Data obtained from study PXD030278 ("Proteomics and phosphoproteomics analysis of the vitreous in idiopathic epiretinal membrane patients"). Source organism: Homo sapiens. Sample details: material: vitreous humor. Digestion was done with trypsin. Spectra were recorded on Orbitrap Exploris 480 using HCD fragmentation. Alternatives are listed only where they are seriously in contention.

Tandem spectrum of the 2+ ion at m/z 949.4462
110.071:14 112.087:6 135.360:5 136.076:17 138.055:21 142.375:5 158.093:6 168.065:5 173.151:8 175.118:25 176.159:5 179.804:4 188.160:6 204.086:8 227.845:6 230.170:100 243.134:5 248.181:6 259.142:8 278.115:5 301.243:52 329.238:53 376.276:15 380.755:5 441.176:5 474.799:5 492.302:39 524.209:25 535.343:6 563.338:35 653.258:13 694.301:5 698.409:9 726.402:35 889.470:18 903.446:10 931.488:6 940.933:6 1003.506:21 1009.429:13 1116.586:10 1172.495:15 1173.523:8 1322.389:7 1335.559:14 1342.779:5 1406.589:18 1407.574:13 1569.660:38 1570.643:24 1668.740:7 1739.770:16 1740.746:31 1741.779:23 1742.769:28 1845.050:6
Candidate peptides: unidentified
Precursor neutral mass: 1896.878 Da